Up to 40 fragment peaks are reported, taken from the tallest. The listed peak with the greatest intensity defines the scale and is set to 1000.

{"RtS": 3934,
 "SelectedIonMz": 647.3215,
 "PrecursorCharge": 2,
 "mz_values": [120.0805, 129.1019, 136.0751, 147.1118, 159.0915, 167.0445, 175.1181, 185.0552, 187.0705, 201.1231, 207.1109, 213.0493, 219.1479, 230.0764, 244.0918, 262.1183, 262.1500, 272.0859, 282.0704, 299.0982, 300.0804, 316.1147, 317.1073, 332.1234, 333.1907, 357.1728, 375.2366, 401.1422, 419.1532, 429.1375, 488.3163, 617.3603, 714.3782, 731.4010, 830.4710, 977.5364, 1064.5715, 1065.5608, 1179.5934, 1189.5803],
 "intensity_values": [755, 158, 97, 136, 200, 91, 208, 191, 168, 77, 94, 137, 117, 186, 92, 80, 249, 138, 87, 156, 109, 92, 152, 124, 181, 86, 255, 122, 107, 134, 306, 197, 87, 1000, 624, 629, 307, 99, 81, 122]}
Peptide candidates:
- NN(deam)SFVNEIISR (moderate, 65%)
- N(deam)NSFVNEIISR (very weak, 35%)
Protein's organism: Mus musculus
Peak annotations for the first candidate: 120.0805 [F immonium], 175.1181 [y1], 201.1231 [IS internal], 213.0493 [b2-17], 230.0764 [b2], 244.0918 [NE internal], 262.1500 [y2], 299.0982 [b3-18], 300.0804 [b3-17], 317.1073 [b3], 357.1728 [NEI internal], 375.2366 [y3], 488.3163 [y4], 617.3603 [y5], 714.3782 [y6-17], 731.4010 [y6], 830.4710 [y7], 977.5364 [y8], 1064.5715 [y9], 1179.5934 [y10]

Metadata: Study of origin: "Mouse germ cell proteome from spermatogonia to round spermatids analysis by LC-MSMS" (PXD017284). Species: Mus musculus. Sample details: material: male germ cells; fraction: fraction 1. The protein sample was treated with trypsin for digestion. These are HCD spectra acquired on Q Exactive HF.